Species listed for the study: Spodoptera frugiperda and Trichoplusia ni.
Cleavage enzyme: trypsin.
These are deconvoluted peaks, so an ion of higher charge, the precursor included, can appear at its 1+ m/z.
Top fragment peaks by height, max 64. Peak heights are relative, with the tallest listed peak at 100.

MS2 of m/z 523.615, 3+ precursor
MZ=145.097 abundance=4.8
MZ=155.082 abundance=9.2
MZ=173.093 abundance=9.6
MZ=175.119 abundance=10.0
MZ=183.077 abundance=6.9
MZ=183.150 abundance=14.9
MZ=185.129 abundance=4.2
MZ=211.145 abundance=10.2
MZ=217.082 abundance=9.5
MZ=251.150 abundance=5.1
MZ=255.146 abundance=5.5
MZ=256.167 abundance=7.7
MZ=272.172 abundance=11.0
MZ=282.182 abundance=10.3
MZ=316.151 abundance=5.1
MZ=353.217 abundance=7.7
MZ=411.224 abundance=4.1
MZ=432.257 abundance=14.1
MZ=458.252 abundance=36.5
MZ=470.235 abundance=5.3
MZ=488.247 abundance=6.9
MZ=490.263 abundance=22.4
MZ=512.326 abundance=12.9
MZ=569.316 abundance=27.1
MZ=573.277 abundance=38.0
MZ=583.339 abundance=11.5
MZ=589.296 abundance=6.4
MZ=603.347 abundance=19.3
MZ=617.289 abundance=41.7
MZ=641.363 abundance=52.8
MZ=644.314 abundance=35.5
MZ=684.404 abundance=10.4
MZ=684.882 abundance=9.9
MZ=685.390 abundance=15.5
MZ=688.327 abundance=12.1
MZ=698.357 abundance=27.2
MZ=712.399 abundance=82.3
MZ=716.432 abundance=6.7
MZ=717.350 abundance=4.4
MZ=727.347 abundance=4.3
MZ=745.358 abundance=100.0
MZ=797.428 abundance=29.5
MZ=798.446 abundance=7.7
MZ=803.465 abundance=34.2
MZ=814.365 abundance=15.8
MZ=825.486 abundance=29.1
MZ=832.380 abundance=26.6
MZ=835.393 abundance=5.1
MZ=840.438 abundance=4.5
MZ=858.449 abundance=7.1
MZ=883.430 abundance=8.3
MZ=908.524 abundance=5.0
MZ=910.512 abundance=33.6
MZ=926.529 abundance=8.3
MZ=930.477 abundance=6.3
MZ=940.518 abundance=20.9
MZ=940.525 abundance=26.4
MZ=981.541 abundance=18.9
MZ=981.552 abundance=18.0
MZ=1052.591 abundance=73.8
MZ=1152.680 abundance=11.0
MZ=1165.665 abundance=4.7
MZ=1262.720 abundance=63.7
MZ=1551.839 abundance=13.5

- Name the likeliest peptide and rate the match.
  EASEVLHSLLSVER (very strong, 99%)

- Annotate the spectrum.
  641.363 y(11)^2
803.465 y(7)
490.263 y(4)
940.518 y(8)
603.347 y(5)
685.390 y(12)^2 M+1
1152.680 y(10)
175.119 y(1)
684.882 y(12)^2
173.093 a(2)
183.077 b(2)-H2O
716.432 y(6)
835.393 b(8)-H2O

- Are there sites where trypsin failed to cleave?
  No missed cleavages.

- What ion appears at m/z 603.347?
  m/z 603.347, ion y(5), the last 5 residues (LSVER), charge 1+.

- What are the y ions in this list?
  y1, y4, y5, y6, y7, y8, y10, y11 and y12.

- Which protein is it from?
  SFRICE_008617 (SFRICE_008617, A0A2H1V145, Spodoptera frugiperda), residues 15 to 28 (other genes whose proteins hold it: 1).